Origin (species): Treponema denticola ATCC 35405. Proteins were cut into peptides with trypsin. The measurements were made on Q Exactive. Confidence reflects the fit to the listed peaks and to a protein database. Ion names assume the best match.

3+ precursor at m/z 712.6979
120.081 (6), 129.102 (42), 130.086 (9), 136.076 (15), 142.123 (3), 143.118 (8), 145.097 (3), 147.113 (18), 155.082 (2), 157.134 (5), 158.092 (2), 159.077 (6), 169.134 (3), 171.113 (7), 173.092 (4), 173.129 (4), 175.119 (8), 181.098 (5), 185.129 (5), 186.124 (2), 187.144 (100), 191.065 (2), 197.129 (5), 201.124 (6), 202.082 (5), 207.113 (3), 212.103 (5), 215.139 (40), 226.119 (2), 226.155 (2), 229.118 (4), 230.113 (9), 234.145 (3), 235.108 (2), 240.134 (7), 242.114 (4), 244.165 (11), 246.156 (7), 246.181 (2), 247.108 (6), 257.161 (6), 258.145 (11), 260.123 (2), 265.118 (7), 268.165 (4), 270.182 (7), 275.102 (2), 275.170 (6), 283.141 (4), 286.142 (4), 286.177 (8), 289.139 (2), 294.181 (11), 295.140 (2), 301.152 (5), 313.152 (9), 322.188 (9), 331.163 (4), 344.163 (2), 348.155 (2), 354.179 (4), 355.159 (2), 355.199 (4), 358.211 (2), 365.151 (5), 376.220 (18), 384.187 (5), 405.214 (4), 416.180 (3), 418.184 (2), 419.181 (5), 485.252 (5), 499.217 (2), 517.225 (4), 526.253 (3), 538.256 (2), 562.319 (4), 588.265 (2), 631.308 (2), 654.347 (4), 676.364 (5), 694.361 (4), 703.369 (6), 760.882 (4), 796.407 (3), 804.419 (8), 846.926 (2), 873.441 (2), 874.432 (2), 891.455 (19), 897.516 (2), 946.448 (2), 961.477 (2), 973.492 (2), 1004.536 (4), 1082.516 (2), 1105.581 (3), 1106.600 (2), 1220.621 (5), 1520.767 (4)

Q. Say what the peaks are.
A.
m/z 129.102: y1-H2O
m/z 130.086: y1-NH3
m/z 145.097: internal AT-CO
m/z 147.113: y1
m/z 155.082: internal AT-H2O
m/z 157.134: internal LA-CO
m/z 159.077: internal AS
m/z 173.092: internal AT
m/z 173.129: internal IS-CO
m/z 185.129: internal LA
m/z 186.124: internal GK
m/z 187.144: a2
m/z 197.129: b2-H2O
m/z 201.124: internal IS
m/z 202.082: internal NS
m/z 212.103: internal TQ-H2O
m/z 215.139: b2
m/z 230.113: internal TQ
m/z 242.114: internal SAT-H2O
m/z 257.161: y2-H2O
m/z 258.145: y2-NH3
m/z 260.123: internal SAT
m/z 268.165: b3-H2O
m/z 275.170: y2
m/z 286.177: b3
m/z 301.152: internal DGK
m/z 331.163: internal ASAT
m/z 355.199: b4-H2O
m/z 358.211: y3-H2O
m/z 376.220: y3
m/z 416.180: internal DGKD
m/z 562.319: y5
m/z 676.364: y6
m/z 694.361: y14-H2O++
m/z 703.369: y14++
m/z 760.882: y15++
m/z 796.407: y16++
m/z 804.419: y8
m/z 846.926: y17++
m/z 873.441: y9-H2O
m/z 874.432: y9-NH3
m/z 891.455: y9
m/z 961.477: y20++
m/z 1004.536: y10
m/z 1105.581: y11
m/z 1220.621: y12
m/z 1520.767: y15

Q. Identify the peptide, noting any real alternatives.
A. {"TLASATADGKDTISGANSVTQK": "very high"}

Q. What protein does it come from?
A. Methyl-accepting chemotaxis protein (TDE_0619, Q73Q25), residues 469 to 490.

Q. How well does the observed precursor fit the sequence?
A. Calculated m/z: 712.6975; error: +0.6 ppm.